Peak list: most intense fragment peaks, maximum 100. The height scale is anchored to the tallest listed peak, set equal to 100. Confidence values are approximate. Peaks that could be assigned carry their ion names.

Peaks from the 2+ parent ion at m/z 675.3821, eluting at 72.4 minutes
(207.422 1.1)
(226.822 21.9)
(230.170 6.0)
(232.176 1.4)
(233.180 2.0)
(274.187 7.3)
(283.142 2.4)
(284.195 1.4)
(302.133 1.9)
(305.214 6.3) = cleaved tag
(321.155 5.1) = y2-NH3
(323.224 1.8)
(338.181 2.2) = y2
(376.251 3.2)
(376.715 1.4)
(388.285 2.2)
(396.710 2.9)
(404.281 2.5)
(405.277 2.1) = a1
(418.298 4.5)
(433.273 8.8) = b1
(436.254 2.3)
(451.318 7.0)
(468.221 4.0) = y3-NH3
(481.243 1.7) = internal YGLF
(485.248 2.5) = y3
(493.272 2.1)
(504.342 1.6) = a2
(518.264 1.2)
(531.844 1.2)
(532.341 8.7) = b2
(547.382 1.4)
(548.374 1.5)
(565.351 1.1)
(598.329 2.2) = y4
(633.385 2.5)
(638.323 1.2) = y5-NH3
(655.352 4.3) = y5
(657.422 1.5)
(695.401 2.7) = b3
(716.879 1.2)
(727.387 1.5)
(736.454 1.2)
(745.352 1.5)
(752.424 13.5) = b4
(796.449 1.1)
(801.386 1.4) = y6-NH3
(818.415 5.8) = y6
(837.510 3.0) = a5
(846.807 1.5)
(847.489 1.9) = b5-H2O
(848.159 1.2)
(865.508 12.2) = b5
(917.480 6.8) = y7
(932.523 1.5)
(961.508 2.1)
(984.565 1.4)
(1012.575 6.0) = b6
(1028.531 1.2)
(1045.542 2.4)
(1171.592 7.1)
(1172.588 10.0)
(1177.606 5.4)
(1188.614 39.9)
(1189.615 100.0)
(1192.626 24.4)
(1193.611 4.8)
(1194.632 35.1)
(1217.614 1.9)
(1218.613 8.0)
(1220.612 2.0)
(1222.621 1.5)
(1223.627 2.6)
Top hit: [+304.2071]-QVYGLFYR
Est. probability: 99%
Elemental formula: C59[13C]7H97N13[15N]2O15; Error: +2.4 ppm; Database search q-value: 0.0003; From protein: Uncharacterized protein (Bd1161, Q6MNS6); Location: 180-187; Species: Bdellovibrio bacteriovorus; Precursor neutral mass: 1348.750 Da; Order not fixed by the main ion series: Y7-R8

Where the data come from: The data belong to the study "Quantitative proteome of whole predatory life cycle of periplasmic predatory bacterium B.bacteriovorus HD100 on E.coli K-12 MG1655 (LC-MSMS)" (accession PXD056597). Sample: Bdellovibrio bacteriovorus HD100. Conditions of this sample: strain: HD100 and K-12 MG1655; material: cell pellet; genotype: wild type; medium: Ca/HEPES buffer. The digestion used trypsin. Measured on Orbitrap Fusion Lumos.